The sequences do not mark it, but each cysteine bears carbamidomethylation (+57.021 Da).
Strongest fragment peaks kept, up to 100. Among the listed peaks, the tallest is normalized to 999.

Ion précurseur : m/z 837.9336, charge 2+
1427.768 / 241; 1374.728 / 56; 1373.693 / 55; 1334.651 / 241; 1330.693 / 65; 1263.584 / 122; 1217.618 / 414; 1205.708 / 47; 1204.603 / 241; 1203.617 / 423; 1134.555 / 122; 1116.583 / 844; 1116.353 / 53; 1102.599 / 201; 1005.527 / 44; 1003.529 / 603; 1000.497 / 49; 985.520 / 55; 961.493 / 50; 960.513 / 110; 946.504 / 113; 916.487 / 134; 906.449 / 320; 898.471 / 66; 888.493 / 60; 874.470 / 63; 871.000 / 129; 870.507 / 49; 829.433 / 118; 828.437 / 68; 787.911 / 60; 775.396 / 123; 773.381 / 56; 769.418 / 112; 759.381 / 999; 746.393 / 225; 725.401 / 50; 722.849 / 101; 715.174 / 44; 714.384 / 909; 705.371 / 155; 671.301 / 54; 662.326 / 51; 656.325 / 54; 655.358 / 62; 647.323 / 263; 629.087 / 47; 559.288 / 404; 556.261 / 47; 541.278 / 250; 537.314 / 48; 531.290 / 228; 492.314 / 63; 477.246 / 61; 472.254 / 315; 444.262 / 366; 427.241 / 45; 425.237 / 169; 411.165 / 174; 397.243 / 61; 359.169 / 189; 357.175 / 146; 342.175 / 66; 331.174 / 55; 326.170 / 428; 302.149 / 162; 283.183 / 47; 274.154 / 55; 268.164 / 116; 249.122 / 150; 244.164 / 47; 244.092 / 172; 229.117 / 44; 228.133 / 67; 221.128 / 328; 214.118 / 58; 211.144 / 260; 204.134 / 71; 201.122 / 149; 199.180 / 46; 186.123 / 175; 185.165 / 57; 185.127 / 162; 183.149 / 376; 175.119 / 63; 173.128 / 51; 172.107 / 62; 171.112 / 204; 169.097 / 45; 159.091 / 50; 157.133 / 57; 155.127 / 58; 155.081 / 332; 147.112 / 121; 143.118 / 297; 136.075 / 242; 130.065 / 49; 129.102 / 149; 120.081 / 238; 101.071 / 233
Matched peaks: 147.112: y(1), 204.134: y(2), 477.246: y(4), 662.326: y(7), 759.381: y(8), 906.449: y(9), 1116.583: y(11), 1203.617: y(12), 155.081: b(2), 302.149: b(3), 359.169: b(4), 472.254: b(5), 559.288: b(6), 769.418: b(8), 916.487: b(9), 129.102: y(1)-H2O, 186.123: y(2)-H2O, 541.278: b(6)-H2O, 898.471: b(9)-H2O, 274.154: a(3), 331.174: a(4), 444.262: a(5), 531.290: a(6), 888.493: a(9), 120.081: immonium F
Candidates:
1. PGFGLSPIFPGGACLGK, 99%
Error: -4.4 ppm | Intensity explained: 38% | From protein: Elastin (ELN, P15502) | Observed mass: 1673.853 Da

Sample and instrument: The sample material stems from Homo sapiens. The digesting enzyme was trypsin. For these spectra the fragmentation method was HCD.